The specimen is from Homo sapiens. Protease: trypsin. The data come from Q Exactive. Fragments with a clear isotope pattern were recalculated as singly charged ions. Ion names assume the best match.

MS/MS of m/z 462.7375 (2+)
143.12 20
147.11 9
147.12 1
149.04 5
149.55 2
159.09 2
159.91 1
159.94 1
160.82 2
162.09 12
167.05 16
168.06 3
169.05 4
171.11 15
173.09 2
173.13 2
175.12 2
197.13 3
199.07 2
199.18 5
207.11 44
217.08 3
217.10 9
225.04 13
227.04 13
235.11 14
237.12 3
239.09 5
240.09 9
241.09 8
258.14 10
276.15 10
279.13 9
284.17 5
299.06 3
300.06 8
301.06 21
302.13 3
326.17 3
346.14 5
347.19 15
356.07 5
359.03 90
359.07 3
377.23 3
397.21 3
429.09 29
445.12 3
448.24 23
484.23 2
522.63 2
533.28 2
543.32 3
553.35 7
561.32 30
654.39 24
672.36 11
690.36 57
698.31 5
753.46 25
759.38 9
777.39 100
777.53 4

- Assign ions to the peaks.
  147.11,y1
173.09,TA internal
199.07,SE-H2O internal
207.11,a2
217.08,SE internal
217.10,b2-H2O
235.11,b2
258.14,y2-H2O
276.15,y2
302.13,TAE internal
346.14,b3-H2O
347.19,y3
448.24,y4
561.32,y5
672.36,y6-H2O
690.36,y6
759.38,y7-H2O
777.39,y7

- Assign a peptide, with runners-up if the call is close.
  FSELTAEK
Estimated confidence: 0.99

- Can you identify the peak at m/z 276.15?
  The peak at m/z 276.15 is y2: the last 2 residues (EK), charge 1+.

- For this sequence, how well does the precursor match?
  Calc. m/z 462.7373, error +0.5 ppm.